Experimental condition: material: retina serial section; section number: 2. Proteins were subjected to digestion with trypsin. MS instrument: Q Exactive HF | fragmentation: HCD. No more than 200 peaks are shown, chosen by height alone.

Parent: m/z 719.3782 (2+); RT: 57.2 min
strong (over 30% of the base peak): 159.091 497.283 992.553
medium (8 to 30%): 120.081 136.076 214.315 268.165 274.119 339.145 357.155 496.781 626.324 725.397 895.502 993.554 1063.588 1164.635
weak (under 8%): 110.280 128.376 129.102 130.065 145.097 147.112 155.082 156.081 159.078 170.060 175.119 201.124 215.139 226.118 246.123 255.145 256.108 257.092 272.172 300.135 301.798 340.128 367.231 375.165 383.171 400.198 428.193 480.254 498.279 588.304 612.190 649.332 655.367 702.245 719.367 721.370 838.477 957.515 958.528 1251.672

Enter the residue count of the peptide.
It contains 13 residues.

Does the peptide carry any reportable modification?
The answer is no.

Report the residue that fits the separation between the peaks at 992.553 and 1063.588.
The spacing of 71.035 matches alanine (A), whose residue mass is 71.037.

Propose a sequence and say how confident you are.
WSTAPGLVEPQPR, 99%

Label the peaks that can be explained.
175.12 y1, 272.17 y2, 497.28 y4, 626.32 y5, 725.40 y6, 838.48 y7, 895.50 y8, 992.55 y9, 496.78 y9^2+, 1063.59 y10, 1164.64 y11, 1251.67 y12, 274.12 b2, 375.17 b3, 255.15 y2-NH3, 480.25 y4-NH3, 256.11 b2-H2O, 357.16 b3-H2O, 428.19 b4-H2O, 246.12 a2, 155.08 internal-PG, 226.12 internal-PQ, 268.17 internal-PGL, 367.23 internal-PGLV, 159.09 immonium W, 993.55 y9 M+1

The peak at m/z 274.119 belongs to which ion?
m/z 274.119, ion b2, the first 2 residues (WS), charge 1+.